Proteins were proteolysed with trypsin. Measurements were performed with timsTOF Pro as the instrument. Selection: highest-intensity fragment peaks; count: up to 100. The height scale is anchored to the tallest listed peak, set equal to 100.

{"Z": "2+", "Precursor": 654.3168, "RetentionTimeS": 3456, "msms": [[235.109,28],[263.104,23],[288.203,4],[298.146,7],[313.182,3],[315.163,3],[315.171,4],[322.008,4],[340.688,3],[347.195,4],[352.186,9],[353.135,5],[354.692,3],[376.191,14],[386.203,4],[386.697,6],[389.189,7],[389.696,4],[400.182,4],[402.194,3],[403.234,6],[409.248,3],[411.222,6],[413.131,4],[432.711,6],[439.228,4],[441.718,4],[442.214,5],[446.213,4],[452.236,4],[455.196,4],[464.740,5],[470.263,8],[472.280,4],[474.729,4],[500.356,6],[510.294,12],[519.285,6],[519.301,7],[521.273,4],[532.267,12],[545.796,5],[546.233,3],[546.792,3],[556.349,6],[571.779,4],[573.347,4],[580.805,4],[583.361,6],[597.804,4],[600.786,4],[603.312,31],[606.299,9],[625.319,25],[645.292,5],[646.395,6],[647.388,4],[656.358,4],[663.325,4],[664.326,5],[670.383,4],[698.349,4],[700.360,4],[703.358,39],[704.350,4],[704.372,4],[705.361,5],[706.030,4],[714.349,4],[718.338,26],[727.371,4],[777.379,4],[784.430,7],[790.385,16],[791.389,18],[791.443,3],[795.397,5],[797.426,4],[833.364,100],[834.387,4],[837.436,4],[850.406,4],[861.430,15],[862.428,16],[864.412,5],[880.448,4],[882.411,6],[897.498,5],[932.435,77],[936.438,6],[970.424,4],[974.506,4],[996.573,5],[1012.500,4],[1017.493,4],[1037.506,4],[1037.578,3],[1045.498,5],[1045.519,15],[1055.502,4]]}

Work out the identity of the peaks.
235.109 = a2, 263.104 = b2, 376.191 = b3, 386.203 = y3-17, 403.234 = y3, 532.267 = y4, 603.312 = y5, 718.338 = y6, 833.364 = y7, 932.435 = y8, 1045.519 = y9

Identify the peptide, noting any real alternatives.
DFLVDDAEVER (near certain)

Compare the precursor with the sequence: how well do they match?
Computed m/z 654.3093, giving +11.4 ppm error.